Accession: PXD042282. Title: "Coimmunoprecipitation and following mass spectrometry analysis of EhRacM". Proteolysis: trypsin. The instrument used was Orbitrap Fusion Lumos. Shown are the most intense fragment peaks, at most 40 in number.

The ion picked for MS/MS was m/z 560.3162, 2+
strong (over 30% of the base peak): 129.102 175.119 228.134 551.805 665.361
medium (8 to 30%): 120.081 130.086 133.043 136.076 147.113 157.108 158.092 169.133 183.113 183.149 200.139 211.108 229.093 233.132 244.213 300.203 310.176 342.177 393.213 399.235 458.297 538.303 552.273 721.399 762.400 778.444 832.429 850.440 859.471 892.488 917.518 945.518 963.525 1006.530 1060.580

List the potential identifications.
RIEFGTAGLR, probability 0.95

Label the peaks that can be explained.
ion	m/z
y1	175.119
y7	721.399
y8	850.440
y9	963.525
b3	399.235
b8	832.429
b9	945.518
y1-H2O	157.108
y1-NH3	158.092
a9	917.518
parent-NH3^2	551.805
F immonium	120.081
Looks chimeric with: LNNIINQYK [z=2] - y1 147.113, b2 228.134, y2 310.176, b3 342.177, y5 665.361, y6 778.444, y7 892.488, y8 1006.530